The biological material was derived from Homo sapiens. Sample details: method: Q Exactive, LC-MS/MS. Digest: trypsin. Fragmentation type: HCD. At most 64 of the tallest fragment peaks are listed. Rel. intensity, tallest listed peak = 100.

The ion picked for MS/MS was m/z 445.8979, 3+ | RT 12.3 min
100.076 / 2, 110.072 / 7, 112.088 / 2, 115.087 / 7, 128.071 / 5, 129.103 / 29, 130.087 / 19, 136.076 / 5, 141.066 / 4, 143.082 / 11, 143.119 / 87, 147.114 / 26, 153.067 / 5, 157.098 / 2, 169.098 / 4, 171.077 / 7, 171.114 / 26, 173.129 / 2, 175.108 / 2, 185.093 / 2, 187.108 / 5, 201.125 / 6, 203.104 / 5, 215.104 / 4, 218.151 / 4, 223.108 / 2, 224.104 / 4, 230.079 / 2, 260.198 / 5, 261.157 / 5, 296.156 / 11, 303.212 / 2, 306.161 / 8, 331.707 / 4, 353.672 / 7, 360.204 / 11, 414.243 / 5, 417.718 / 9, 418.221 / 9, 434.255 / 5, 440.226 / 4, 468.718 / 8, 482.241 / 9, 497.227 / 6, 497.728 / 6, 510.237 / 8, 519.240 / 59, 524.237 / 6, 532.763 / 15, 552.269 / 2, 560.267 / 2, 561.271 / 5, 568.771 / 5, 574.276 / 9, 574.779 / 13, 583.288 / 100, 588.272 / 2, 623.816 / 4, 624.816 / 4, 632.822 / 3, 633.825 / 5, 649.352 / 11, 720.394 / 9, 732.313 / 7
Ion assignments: y(1) at 147.114 | y(2) at 303.212 | y(3) at 434.255 | y(5)²⁺ at 360.204 | y(6)²⁺ at 417.718 | y(7)²⁺ at 482.241 | y(8)²⁺ at 532.763 | y(9)²⁺ at 583.288 | y(10)²⁺ at 632.822 | b(2) at 171.114 | y(1)-H2O at 129.103 | y(1)-NH3 at 130.087 | y(9)-H2O²⁺ at 574.276 | y(9)-NH3²⁺ at 574.779 | y(10)-H2O²⁺ at 623.816 | a(2) at 143.119 | internal-VT-CO at 173.129 | internal-TT-CO at 175.108 | internal-TT-H2O at 185.093 | internal-VT at 201.125 | internal-TT at 203.104 | immonium R-NH3 at 112.088 | y(6)²⁺ 13C at 418.221
Shortlist:
1) AVTTEDREMRK, 99%
Modifications: none
Chemical formula: C53H94N18O20S
Calculated monoisotopic mass: 1334.6612 Da
Intensity explained: 59%
Bond coverage: 9 of 10
Species: Homo sapiens
Observed mass: 1334.672 Da
Residues the ladder does not order: R7-E8